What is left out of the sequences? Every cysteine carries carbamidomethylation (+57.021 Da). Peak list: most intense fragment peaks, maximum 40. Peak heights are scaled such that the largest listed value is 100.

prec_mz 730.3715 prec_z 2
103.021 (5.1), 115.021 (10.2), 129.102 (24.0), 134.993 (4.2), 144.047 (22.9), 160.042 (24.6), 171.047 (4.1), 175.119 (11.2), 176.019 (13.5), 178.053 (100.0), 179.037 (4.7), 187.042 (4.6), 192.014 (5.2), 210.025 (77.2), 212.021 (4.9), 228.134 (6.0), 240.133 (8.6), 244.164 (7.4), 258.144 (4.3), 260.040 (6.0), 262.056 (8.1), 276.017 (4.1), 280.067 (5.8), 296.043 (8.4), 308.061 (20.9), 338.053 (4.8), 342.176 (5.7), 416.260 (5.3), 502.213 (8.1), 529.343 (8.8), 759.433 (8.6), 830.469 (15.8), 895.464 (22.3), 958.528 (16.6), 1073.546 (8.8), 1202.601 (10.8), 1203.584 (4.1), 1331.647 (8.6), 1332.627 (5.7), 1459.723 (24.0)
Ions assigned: 175.119 = y(1) +R | 416.260 = y(3) +LQ | 529.343 = y(4) +I | 759.433 = y(6) +TE | 830.469 = y(7) +A | 958.528 = y(8) +Q | 1073.546 = y(9) +D | 1202.601 = y(10) +E | 1331.647 = y(11) +E | 258.144 = b(2) +KE | 502.213 = b(4) +ED | 240.133 = b(2)-H2O
Top hit: KEEDQATEILQR 0.99
Mods: none
Monoisotopic mass: 1458.7314 Da
Mass error: -2.0 ppm
Bonds covered: 9 of 11
Protein match: Solute carrier family 2, facilitated glucose transporter member 3 (Slc2a3, P32037)
Residues: 217-228
Residues the ladder does not order: T7-E8, L10-Q11

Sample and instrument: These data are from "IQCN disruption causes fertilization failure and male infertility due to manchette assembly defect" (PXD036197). The sample was taken from Mus musculus. Proteins were proteolysed with trypsin. Instrument used: Q Exactive HF. Where isotope peaks gave a fragment's charge, it was converted to its singly charged m/z.